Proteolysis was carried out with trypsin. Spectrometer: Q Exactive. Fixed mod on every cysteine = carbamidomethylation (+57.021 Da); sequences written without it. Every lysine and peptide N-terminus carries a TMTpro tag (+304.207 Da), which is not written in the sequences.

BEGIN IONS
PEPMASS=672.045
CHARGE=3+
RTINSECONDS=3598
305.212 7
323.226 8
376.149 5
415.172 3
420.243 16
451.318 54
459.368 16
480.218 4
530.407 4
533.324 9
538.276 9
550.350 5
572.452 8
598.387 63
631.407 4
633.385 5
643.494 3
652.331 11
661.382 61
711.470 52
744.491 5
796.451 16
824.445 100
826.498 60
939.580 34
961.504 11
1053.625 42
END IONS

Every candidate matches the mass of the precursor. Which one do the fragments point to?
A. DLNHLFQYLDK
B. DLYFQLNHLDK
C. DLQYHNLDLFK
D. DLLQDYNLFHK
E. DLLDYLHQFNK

DLQYHNLDLFK (C). Matched b and y ion counts: 3 for A, 3 for B, 13 for C, 3 for D and 3 for E.

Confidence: 99%
Assignments:
b4	824.445
y2	598.387
b3	661.382
y4	826.498
y1	451.318
y3	711.470
y6	1053.625
y5	939.580
a4	796.451
b1	420.243
b8²⁺	652.331
b5	961.504
b6²⁺	538.276
b2	533.324
whole tag	305.212
a3	633.385
int HNLD	480.218
int YHN	415.172